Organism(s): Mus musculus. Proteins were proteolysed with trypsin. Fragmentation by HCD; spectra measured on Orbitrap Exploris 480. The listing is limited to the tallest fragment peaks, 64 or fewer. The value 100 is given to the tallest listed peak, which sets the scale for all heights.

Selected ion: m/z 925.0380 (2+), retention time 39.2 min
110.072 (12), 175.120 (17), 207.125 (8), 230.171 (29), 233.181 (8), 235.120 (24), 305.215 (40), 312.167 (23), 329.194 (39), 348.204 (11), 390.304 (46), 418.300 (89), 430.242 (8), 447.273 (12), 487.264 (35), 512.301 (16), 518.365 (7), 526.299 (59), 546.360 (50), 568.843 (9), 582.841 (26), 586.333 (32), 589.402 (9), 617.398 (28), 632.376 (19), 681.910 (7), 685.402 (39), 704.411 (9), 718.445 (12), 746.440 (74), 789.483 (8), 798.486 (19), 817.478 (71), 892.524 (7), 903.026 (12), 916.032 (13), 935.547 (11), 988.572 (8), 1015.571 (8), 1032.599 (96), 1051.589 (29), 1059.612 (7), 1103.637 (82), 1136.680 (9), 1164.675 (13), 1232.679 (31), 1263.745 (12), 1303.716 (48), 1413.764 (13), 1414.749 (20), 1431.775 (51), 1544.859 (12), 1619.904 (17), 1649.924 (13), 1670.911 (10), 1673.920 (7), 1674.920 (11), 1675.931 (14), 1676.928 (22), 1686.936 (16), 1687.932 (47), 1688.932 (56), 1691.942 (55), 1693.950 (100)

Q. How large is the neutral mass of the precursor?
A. (m/z − 1.00728) × 2 = 1848.061 Da.

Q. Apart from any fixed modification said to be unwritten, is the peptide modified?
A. Yes, namely a TMTpro tag on the N-terminus.

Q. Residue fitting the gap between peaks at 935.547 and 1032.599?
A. A gap of 97.052 fits proline (P), residue mass 97.053.

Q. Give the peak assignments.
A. 175.120 y1 +R; 329.194 y3 +PG; 430.242 y4 +T; 487.264 y5 +G; 586.333 y6 +V; 685.402 y7 +V; 798.486 y8 +I; 935.547 y9 +H; 1032.599 y10 +P; 1103.637 y11 +A; 1232.679 y12 +E; 1303.716 y13 +A; 1431.775 y14 +Q; 418.300 b1 +(+304.21)-L; 546.360 b2 +Q; 617.398 b3 +A; 746.440 b4 +E; 817.478 b5 +A; 1051.589 b7 +PH; 526.299 b7^2; 1164.675 b8 +I; 582.841 b8^2; 1263.745 b9 +V; 632.376 b9^2; 681.910 b10^2 +V; 312.167 y3-NH3; 1015.571 y10-NH3; 1413.764 y14-H2O; 1414.749 y14-NH3; 390.304 a1; 518.365 a2; 589.402 a3; 718.445 a4; 789.483 a5; 1136.680 a8; 916.032 parent-H2O^2; 207.125 PH-CO internal; 235.120 PH internal; 348.204 PHI internal; 447.273 PHIV internal; 110.072 immonium H; 305.215 intact tag

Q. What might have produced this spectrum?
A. (+304.21)-LQAEAPHIVVGTPGR
Est. probability: 0.99

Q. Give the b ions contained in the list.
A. b1, b2, b3, b4, b5, b7, b8, b9 and b10.

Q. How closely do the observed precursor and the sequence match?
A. We calculate m/z 925.0344, so the error is +3.9 ppm.